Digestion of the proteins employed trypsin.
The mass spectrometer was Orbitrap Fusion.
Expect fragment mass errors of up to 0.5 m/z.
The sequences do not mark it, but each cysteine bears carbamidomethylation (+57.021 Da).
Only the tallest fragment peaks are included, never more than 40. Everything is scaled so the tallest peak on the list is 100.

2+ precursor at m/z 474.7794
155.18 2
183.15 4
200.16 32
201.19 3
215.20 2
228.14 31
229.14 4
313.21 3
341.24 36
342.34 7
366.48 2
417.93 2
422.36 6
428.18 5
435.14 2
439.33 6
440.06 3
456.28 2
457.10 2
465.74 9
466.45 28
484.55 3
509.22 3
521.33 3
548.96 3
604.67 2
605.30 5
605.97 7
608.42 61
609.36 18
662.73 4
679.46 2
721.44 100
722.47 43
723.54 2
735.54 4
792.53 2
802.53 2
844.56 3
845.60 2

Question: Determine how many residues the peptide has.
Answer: 8 residues in total.

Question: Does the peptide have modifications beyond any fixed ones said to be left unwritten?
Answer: Modifications to report: none.

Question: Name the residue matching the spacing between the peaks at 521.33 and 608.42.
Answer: Spacing 87.09 -> serine (S), residue mass 87.03.

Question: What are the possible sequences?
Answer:
* NLISVFQK | confident, 99%

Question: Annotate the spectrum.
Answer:
* 200.16 = a2
* 228.14 = b2
* 313.21 = a3
* 341.24 = b3
* 422.36 = y3
* 428.18 = b4
* 465.74 = p-H2O^2+
* 521.33 = y4
* 608.42 = y5
* 609.36 = y5 isotope
* 721.44 = y6
* 722.47 = y6 isotope
* 802.53 = b7

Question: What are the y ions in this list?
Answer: y3, y4, y5 and y6.

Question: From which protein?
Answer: ABC transporter ATP-binding protein (B2M23_00710, A0AAC9QR59), residues 172 to 179; the same sequence is also encoded elsewhere (other genes: 1).

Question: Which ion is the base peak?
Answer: The signal at m/z 721.44 corresponds to y6, namely the last 6 residues (ISVFQK), charge 1+.